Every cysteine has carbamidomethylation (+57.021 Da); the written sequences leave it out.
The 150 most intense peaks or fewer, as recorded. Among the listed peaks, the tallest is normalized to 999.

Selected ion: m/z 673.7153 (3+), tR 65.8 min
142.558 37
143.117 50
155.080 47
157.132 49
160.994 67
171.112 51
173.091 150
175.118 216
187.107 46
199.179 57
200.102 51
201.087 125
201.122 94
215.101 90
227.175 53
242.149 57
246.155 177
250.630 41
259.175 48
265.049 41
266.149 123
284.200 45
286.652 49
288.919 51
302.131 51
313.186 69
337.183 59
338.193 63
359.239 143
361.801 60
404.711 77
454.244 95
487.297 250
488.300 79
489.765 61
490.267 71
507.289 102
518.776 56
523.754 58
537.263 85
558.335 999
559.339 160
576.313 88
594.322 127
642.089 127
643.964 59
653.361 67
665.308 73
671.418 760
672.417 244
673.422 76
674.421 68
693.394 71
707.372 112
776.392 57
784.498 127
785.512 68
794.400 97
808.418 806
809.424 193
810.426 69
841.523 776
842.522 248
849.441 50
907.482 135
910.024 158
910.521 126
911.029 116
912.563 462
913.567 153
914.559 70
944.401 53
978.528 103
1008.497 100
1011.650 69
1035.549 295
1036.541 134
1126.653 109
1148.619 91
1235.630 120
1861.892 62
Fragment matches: y1 +R 175.118, y2 +A 246.155, y3 +L 359.239, y4 +Q 487.297, y5 +A 558.335, y6 +L 671.418, y7 +L 784.498, y8 +G 841.523, y9 +A 912.563, y11 +DV 1126.653, y19^2 910.024, b2 +AE 201.087, b6 537.263, b8 +GL 707.372, b9 +S 794.400, b11 +VD 1008.497, b14 +VAG 1235.630, b9-18 776.392, a2 173.091, internal-GL-28 143.117, internal-GL 171.112, internal-SV 187.107, internal-LL-28 199.179, internal-AQ 200.102, internal-LS 201.122, internal-VD 215.101, internal-LL 227.175, internal-QL 242.149, internal-PPA 266.149, internal-LAQ 313.186, internal-PPAAGL 507.289, y4 isotope 488.300, y5 isotope 559.339, y6 isotope 672.417, y6 2nd isotope 673.422, y6 3rd isotope 674.421, y8 isotope 842.522, y19^2 isotope 910.521, y19^2 2nd isotope 911.029, y9 isotope 913.567
Potential peptides:
1. AEPPAAGLSVDVAGLLAQLAR - 99%
Elemental formula: C89H151N25O28
Monoisotopic mass: 2018.1160 Da
Mass error: +4.0 ppm
Matched intensity: 64%
Bonds covered: 15 of 20
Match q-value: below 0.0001
Neutral mass: 2018.124 Da

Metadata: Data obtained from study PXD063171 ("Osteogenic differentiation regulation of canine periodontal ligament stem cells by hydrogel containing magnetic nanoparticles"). Sampled organism(s): Canis lupus lupus. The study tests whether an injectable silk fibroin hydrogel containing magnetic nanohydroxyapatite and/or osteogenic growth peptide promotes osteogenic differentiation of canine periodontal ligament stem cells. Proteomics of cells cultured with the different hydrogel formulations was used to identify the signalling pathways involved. Recorded for this sample: material: periodontal ligament stem cells. Protease used: trypsin. Acquisition was done on Q Exactive.